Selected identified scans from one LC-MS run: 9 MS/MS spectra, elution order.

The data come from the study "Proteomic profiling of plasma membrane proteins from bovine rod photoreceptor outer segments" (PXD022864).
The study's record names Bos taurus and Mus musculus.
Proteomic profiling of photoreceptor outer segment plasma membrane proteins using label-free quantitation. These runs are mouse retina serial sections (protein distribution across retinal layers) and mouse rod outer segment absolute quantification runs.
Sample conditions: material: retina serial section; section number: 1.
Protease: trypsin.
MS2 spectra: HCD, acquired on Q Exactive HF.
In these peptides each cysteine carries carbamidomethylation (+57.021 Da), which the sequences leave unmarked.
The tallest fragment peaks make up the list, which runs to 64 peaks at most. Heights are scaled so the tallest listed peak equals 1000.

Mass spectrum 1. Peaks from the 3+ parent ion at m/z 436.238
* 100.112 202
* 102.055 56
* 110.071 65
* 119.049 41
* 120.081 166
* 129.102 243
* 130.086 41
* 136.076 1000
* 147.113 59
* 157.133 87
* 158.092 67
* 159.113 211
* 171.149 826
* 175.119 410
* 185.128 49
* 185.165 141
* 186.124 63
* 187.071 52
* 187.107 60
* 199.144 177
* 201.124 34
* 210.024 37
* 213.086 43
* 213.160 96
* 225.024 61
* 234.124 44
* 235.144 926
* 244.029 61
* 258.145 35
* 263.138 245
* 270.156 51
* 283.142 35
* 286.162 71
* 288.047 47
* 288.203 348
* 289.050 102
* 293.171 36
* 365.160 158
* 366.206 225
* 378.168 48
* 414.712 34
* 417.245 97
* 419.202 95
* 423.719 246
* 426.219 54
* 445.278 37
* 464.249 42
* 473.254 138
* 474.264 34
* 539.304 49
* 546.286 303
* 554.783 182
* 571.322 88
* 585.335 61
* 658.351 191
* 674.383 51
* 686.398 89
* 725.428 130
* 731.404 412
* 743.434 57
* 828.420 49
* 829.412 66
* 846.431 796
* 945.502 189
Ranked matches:
1) VVYVDGKEEIR: 0.99
Matched intensity: 69%
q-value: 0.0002
Protein: Fas apoptotic inhibitory molecule 1 (Faim, Q9WUD8)
Location: 31-41
Marked peaks: 102.055 -> immonium E | 136.076 -> immonium Y | 158.092 -> y1-NH3 | 171.149 -> a2 | 175.119 -> y1 | 186.124 -> GK internal | 199.144 -> b2 | 235.144 -> VY-CO internal | 258.145 -> KE internal | 263.138 -> VY internal | 288.203 -> y2 | 366.206 -> y6++ | 378.168 -> YVD internal | 414.712 -> y7-H2O++ | 417.245 -> y3 | 423.719 -> y7++ | 464.249 -> y8-H2O++ | 473.254 -> y8++ | 546.286 -> y4 | 554.783 -> y9++ | 674.383 -> y5 | 731.404 -> y6 | 828.420 -> y7-H2O | 829.412 -> y7-NH3 | 846.431 -> y7 | 945.502 -> y8

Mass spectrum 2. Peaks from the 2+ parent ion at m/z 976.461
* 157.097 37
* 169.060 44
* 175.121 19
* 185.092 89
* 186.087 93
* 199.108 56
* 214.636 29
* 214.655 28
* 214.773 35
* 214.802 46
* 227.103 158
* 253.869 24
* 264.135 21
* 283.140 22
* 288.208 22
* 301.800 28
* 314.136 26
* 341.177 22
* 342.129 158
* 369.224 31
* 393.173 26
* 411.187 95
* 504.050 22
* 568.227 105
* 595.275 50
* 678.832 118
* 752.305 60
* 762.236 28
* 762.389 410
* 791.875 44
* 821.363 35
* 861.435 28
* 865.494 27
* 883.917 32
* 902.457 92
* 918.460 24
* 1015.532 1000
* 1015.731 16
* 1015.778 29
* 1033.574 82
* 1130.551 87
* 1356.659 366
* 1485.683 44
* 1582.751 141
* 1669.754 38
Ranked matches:
1) GQPSPEPEDPGVPFNTGAR: 0.99
Matched intensity: 81%
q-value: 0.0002
Protein: Retinal-specific phospholipid-transporting ATPase ABCA4 (Abca4, O35600)
Location: 1330-1348
Marked peaks: 157.097 -> GV internal | 169.060 -> b2-NH3 | 175.121 -> y1 | 185.092 -> PS internal | 186.087 -> b2 | 199.108 -> PE-CO internal | 227.103 -> PE internal | 283.140 -> b3 | 314.136 -> SPE internal | 342.129 -> PED internal | 411.187 -> PSPE internal | 568.227 -> PEPED internal | 595.275 -> PEDPGV internal | 678.832 -> y13++ | 762.389 -> y7 | 791.875 -> y15++ | 883.917 -> y17++ | 1015.532 -> y10 | 1130.551 -> y11 | 1356.659 -> y13 | 1485.683 -> y14 | 1582.751 -> y15 | 1669.754 -> y16

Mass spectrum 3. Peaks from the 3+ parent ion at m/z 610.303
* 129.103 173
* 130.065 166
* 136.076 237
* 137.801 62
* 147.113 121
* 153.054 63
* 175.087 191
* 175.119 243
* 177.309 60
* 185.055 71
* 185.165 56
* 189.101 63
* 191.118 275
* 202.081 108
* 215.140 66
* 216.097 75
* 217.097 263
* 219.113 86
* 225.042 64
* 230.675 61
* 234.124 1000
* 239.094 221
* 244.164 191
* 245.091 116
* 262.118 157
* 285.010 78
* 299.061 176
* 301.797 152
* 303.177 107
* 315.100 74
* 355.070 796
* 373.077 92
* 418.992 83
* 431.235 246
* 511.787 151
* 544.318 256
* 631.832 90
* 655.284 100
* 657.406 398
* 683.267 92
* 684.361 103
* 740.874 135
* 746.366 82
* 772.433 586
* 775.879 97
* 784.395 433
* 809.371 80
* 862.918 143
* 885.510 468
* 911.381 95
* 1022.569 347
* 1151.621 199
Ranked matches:
1) NFSNSQEHLDLLQQR: 0.99
Matched intensity: 53%
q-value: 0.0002
Marked peaks: 175.119 -> y1 | 202.081 -> SN internal | 216.097 -> SQ internal | 234.124 -> a2 | 245.091 -> b2-NH3 | 262.118 -> b2 | 303.177 -> y2 | 431.235 -> y3 | 511.787 -> y8++ | 544.318 -> y4 | 631.832 -> y10-NH3++ | 657.406 -> y5 | 740.874 -> y12++ | 772.433 -> y6 | 775.879 -> y13-NH3++ | 784.395 -> y13++ | 885.510 -> y7 | 1022.569 -> y8 | 1151.621 -> y9

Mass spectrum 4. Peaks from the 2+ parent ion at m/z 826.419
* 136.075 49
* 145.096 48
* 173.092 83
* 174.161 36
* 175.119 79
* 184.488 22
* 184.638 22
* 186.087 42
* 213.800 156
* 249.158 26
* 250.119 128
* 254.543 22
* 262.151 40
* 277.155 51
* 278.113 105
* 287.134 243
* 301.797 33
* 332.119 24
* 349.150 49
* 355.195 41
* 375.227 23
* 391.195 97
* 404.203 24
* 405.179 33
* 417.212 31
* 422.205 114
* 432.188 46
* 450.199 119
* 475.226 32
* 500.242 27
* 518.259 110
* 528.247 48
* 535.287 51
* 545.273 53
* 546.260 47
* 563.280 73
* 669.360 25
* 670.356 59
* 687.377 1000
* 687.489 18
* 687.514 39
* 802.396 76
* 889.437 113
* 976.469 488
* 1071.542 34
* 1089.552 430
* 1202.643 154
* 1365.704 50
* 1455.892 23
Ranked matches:
1) TANYLISSDPTNLSR: 0.99
Matched intensity: 82%
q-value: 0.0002
Marked peaks: 136.075 -> immonium Y | 145.096 -> a2 | 173.092 -> b2 | 175.119 -> y1 | 186.087 -> AN internal | 249.158 -> YL-CO internal | 250.119 -> NY-CO internal | 262.151 -> y2 | 277.155 -> YL internal | 278.113 -> NY internal | 287.134 -> b3 | 349.150 -> ANY internal | 391.195 -> NYL internal | 422.205 -> a4 | 432.188 -> b4-H2O | 450.199 -> b4 | 535.287 -> a5 | 546.260 -> b5-NH3 | 563.280 -> b5 | 670.356 -> y6-NH3 | 687.377 -> y6 | 802.396 -> y7 | 889.437 -> y8 | 976.469 -> y9 | 1071.542 -> y10-H2O | 1089.552 -> y10 | 1202.643 -> y11 | 1365.704 -> y12

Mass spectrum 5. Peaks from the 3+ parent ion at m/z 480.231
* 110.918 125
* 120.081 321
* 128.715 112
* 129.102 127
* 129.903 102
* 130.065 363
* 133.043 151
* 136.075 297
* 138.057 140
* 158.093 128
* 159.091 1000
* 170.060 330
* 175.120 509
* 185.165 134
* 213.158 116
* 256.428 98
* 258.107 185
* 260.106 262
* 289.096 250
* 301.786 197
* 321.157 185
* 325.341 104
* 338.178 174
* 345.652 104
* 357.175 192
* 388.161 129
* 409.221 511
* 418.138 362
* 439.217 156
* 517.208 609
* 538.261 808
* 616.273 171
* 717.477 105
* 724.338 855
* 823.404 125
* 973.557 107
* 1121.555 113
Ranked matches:
1) VCQEVVWEAYR: 0.99
Matched intensity: 71%
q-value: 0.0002
Protein: Interphotoreceptor matrix proteoglycan 1 (Impg1, Q8R1W8)
Location: 100-110
Marked peaks: 133.043 -> immonium C(cam) | 136.075 -> immonium Y | 158.093 -> y1-NH3 | 159.091 -> immonium W | 175.120 -> y1 | 258.107 -> QE internal | 260.106 -> b2 | 289.096 -> CQ internal | 321.157 -> y2-NH3 | 338.178 -> y2 | 357.175 -> QEV internal | 388.161 -> b3 | 409.221 -> y3 | 418.138 -> CQE internal | 517.208 -> b4 | 538.261 -> y4 | 616.273 -> b5 | 724.338 -> y5 | 823.404 -> y6

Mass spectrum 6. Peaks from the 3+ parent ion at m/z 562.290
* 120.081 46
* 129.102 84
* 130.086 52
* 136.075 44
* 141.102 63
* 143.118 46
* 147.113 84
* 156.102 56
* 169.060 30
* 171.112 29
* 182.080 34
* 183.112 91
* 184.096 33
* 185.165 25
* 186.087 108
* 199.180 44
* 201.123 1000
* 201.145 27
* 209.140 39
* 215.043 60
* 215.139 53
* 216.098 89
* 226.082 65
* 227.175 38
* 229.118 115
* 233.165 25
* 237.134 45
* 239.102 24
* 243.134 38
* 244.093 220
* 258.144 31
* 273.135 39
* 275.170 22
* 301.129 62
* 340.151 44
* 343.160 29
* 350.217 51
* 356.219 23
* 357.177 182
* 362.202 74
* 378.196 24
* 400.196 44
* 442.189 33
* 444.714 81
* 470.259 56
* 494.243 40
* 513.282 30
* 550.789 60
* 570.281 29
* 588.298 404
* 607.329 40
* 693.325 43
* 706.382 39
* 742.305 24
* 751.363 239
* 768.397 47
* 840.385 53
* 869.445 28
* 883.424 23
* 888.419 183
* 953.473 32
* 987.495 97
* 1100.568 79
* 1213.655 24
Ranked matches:
1) DLNEILVHYPESQK: 0.99
Matched intensity: 79%
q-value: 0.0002
Marked peaks: 129.102 -> y1-H2O | 130.086 -> y1-NH3 | 136.075 -> immonium Y | 147.113 -> y1 | 199.180 -> IL-CO internal | 201.123 -> a2 | 209.140 -> VH-CO internal | 215.139 -> EI-CO internal | 216.098 -> SQ internal | 226.082 -> NE-H2O internal | 227.175 -> IL internal | 229.118 -> b2 | 237.134 -> VH internal | 243.134 -> EI internal | 244.093 -> NE internal | 258.144 -> y2-NH3 | 273.135 -> HY-CO internal | 275.170 -> y2 | 301.129 -> HY internal | 343.160 -> b3 | 350.217 -> LVH internal | 356.219 -> EIL internal | 357.177 -> LNE internal | 362.202 -> y3 | 400.196 -> VHY internal | 442.189 -> PESQ internal | 444.714 -> y7++ | 470.259 -> LNEI internal | 494.243 -> y8++ | 513.282 -> LVHY internal | 550.789 -> y9++ | 570.281 -> y5-H2O | 588.298 -> y5 | 607.329 -> y10++ | 751.363 -> y6 | 888.419 -> y7 | 987.495 -> y8 | 1100.568 -> y9 | 1213.655 -> y10

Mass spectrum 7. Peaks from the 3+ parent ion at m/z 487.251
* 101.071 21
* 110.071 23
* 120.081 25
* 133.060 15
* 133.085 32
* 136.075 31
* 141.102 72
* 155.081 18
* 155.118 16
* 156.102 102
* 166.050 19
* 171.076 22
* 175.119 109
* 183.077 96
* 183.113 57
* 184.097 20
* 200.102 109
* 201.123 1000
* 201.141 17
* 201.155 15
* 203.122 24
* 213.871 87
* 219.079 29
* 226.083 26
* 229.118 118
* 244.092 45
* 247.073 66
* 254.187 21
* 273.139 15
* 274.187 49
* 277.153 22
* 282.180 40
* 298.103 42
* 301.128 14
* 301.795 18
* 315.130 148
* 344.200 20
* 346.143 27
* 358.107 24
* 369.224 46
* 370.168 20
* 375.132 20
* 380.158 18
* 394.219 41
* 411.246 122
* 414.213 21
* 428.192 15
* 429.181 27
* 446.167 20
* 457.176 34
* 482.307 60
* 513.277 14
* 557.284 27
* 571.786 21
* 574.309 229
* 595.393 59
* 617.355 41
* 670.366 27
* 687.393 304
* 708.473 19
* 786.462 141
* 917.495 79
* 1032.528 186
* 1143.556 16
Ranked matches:
1) DIAQDMVLYHVR: 0.99
Matched intensity: 72%
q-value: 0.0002
Marked peaks: 101.071 -> immonium Q | 110.071 -> immonium H | 136.075 -> immonium Y | 175.119 -> y1 | 200.102 -> AQ internal | 201.123 -> a2 | 219.079 -> DM-CO internal | 229.118 -> b2 | 244.092 -> QD internal | 247.073 -> DM internal | 274.187 -> y2 | 277.153 -> LY internal | 301.128 -> YH internal | 315.130 -> AQD internal | 344.200 -> y5++ | 346.143 -> DMV internal | 375.132 -> QDM internal | 394.219 -> y3-NH3 | 411.246 -> y3 | 414.213 -> LYH internal | 446.167 -> AQDM internal | 557.284 -> y4-NH3 | 571.786 -> y9-H2O++ | 574.309 -> y4 | 670.366 -> y5-NH3 | 687.393 -> y5 | 786.462 -> y6 | 917.495 -> y7 | 1032.528 -> y8 | 1143.556 -> y9-NH3

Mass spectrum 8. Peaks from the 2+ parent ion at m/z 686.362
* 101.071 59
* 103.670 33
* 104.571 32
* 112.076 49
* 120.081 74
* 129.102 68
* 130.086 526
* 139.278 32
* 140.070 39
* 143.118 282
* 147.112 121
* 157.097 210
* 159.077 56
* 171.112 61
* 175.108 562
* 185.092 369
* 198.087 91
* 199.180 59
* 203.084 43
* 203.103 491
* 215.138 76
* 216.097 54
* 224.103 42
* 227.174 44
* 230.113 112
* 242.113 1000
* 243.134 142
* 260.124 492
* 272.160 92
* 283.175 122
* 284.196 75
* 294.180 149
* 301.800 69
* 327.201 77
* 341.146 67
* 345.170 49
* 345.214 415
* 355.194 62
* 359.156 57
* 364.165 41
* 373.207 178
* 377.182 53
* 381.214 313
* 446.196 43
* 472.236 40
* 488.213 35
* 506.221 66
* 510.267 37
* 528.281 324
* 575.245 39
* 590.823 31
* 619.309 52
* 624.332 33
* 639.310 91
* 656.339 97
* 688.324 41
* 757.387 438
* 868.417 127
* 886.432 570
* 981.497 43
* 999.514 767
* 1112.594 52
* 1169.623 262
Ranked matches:
1) TTGIIETQFSFK: 0.99
Matched intensity: 87%
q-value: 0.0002
Marked peaks: 101.071 -> immonium Q | 120.081 -> immonium F | 129.102 -> y1-H2O | 130.086 -> y1-NH3 | 143.118 -> GI-CO internal | 147.112 -> y1 | 159.077 -> TG internal | 171.112 -> GI internal | 175.108 -> a2 | 185.092 -> b2-H2O | 199.180 -> II-CO internal | 203.103 -> b2 | 215.138 -> IE-CO internal | 227.174 -> II internal | 230.113 -> TQ internal | 242.113 -> b3-H2O | 243.134 -> IE internal | 260.124 -> b3 | 272.160 -> TGI internal | 284.196 -> GII internal | 294.180 -> y2 | 341.146 -> ETQ-H2O internal | 345.214 -> a4 | 355.194 -> b4-H2O | 359.156 -> ETQ internal | 373.207 -> b4 | 377.182 -> TQF internal | 381.214 -> y3 | 506.221 -> ETQF internal | 510.267 -> y4-H2O | 528.281 -> y4 | 639.310 -> y5-NH3 | 656.339 -> y5 | 757.387 -> y6 | 868.417 -> y7-H2O | 886.432 -> y7 | 981.497 -> y8-H2O | 999.514 -> y8 | 1112.594 -> y9 | 1169.623 -> y10

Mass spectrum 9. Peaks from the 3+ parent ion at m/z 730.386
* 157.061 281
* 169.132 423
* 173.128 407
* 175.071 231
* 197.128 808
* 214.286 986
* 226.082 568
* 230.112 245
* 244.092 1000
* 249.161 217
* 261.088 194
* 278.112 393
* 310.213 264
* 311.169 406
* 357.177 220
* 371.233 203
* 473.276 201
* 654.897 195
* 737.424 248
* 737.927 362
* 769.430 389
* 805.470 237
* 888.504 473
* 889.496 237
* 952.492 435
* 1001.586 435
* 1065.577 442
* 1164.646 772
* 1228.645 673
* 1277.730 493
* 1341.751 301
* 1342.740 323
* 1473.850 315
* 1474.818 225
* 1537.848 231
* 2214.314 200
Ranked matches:
1) SSSIYNPVIYIM(ox)LNKQFR: 0.90
Matched intensity: 60%
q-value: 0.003
Protein: Rhodopsin (Rho, P15409)
Location: 297-314
Marked peaks: 157.061 -> b2-H2O | 175.071 -> b2 | 244.092 -> b3-H2O | 310.213 -> PVI internal | 311.169 -> NPV internal | 357.177 -> b4-H2O | 473.276 -> PVIY internal | 737.424 -> y12-CH4SO++ | 737.927 -> y12-CH4SO++ isotope | 769.430 -> y12++ | 805.470 -> y6 | 888.504 -> y7-CH4SO | 952.492 -> y7 | 1001.586 -> y8-CH4SO | 1065.577 -> y8 | 1164.646 -> y9-CH4SO | 1228.645 -> y9 | 1277.730 -> y10-CH4SO | 1341.751 -> y10 | 1473.850 -> y12-CH4SO | 1537.848 -> y12